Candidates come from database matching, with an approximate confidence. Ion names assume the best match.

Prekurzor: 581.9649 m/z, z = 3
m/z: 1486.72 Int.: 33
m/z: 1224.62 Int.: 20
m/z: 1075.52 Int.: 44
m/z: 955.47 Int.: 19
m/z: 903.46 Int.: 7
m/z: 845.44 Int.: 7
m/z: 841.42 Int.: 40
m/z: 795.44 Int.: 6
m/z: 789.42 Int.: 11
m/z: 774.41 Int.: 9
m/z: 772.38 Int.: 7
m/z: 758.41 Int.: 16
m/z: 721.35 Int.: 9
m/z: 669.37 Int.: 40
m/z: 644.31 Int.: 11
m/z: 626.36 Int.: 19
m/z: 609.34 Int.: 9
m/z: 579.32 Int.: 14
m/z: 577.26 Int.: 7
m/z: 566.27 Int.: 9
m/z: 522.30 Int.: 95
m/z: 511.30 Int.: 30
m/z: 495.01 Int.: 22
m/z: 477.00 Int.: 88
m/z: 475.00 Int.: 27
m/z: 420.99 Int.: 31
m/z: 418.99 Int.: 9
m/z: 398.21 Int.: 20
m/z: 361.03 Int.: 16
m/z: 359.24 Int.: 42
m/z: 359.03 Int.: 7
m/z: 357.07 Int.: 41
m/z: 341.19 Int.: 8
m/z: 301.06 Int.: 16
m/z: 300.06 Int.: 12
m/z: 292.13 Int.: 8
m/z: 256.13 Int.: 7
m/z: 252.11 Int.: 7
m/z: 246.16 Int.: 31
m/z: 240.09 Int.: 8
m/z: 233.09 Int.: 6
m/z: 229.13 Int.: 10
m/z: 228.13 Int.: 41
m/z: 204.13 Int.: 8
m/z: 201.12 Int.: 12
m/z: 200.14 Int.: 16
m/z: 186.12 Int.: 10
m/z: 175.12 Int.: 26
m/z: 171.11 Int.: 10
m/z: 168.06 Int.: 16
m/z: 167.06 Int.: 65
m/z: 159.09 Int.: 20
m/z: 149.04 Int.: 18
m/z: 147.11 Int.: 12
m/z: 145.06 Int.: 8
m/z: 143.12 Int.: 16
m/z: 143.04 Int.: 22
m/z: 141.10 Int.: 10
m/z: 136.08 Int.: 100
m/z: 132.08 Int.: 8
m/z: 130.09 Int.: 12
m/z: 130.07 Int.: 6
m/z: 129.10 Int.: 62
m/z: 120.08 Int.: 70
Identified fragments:
136.08,immonium Y
522.30,y4
120.08,immonium F
1075.52,b9
359.24,y3
841.42,y6
669.37,y5
246.16,y2
175.12,y1
626.36,b6
955.47,y7
789.42,b7
229.13,y2-NH3
609.34,b6-NH3
903.46,b8
Candidate peptides:
  KVNLGNYND(+57.02)FYIAR, probable, 90%
Elemental formula: C79H118N22O23
Bonds covered: 8 of 13
Taxon: Flavobacterium johnsoniae
Neutral mass: 1742.873 Da
Order taken from the database: K1-N6

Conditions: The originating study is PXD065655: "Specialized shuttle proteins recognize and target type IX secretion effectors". The sample is from Flavobacterium johnsoniae. Sample details: strain: CJ1827 (streptomycin-resistant derivative of ATCC 17061); material: cell lysate; medium: Casitone Yeast Extract (CYE); extract: anti-GFP co-immunoprecipitation after DSSO cross-linking. Cleaved with trypsin. Acquisition was done on Q Exactive Plus. Charge deconvolution was applied to those fragments whose charge was readable.